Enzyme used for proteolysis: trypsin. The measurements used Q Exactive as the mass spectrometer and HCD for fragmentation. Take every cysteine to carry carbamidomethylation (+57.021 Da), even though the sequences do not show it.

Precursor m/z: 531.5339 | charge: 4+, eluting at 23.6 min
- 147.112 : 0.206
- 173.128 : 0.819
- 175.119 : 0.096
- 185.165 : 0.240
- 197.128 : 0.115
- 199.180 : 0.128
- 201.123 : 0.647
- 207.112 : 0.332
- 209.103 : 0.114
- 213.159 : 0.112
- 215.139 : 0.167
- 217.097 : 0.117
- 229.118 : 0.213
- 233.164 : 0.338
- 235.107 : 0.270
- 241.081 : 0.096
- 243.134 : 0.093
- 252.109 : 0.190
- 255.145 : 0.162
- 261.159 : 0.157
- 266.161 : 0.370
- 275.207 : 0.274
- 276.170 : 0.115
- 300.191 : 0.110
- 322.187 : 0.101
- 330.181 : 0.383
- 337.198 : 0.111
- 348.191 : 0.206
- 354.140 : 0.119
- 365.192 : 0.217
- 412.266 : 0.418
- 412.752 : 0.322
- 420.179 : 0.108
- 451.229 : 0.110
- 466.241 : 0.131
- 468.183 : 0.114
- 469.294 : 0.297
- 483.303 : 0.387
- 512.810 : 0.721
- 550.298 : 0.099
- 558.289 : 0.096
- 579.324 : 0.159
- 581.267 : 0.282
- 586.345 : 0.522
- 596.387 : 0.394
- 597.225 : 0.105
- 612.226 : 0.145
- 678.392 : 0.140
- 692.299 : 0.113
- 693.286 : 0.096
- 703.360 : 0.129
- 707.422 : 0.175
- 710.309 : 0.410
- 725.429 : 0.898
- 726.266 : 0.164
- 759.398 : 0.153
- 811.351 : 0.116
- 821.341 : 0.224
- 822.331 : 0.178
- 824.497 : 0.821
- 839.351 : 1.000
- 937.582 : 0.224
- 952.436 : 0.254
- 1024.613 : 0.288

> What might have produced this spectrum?
LNHTDEELFSLVELAHKK
Assignment confidence: firm

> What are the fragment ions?
147.112,y1
275.207,y2
412.266,y3
483.303,y4
596.387,y5
725.429,y6
824.497,y7
412.752,y7²⁺
937.582,y8
469.294,y8²⁺
1024.613,y9
512.810,y9²⁺
586.345,y10²⁺
365.192,b3
466.241,b4
581.267,b5
710.309,b6
839.351,b7
420.179,b7²⁺
952.436,b8
692.299,b6-H2O
693.286,b6-NH3
821.341,b7-H2O
822.331,b7-NH3
337.198,a3
811.351,a7
173.128,int SL-CO
185.165,int LV-CO
201.123,int SL
207.112,int FS-CO
209.103,int AH
213.159,int LV
215.139,int EL-CO
217.097,int FS-H2O
229.118,int VE
233.164,int LF-CO
235.107,int FS
243.134,int EL
252.109,int NH
261.159,int LF
266.161,int HK
300.191,int SLV
322.187,int LAH
330.181,int LFS-H2O
348.191,int LFS
354.140,int HTD
451.229,int ELAH
468.183,int NHTD

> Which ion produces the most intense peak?
That's b7 at m/z 839.351, in other words the first 7 residues (LNHTDEE), charge 1+.

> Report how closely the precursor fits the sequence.
Expected m/z 531.5337; deviation +0.3 ppm.

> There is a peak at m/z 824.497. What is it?
Ion: y7. m/z: 824.497. Corresponds to the last 7 residues (VELAHKK), charge 1+.